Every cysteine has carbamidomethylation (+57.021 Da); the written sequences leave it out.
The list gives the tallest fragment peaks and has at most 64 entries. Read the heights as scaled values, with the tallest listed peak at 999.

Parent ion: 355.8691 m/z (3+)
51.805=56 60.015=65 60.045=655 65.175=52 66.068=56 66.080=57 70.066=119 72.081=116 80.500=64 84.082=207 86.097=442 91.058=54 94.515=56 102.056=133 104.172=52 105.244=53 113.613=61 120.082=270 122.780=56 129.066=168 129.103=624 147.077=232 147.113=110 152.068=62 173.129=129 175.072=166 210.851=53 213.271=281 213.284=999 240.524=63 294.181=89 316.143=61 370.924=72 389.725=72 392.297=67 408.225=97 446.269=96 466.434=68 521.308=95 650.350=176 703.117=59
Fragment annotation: [(147.113, "y1"), (294.181, "y2"), (408.225, "y3"), (521.308, "y4"), (650.350, "y5"), (389.725, "y6²⁺"), (446.269, "y7²⁺"), (175.072, "b2"), (129.103, "y1-H2O"), (60.045, "a1"), (147.077, "a2"), (84.082, "imm. K-NH3"), (86.097, "imm. L/I"), (102.056, "imm. E"), (120.082, "imm. F")]
ID: SSLKEINFK (confidence 99%)
Modifications: none | Elemental formula: C48H80N12O15 | Monoisotopic mass: 1064.5866 Da | Bonds covered: 7 of 8 | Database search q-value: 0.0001 | Protein: Catalase (CNAG_05256, J9VJW0) | Position in protein: 391-399 | Taxon: Cryptococcus neoformans

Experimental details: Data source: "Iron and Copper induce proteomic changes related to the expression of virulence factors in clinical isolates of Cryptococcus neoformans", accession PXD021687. The sample material stems from Cryptococcus neoformans VNI. Experimental condition: strain: clinical isolate 2807 (VNI); material: cytoplasmic protein extract of yeast cells; medium: minimal medium. Cleaved with trypsin. Run on Q Exactive HF.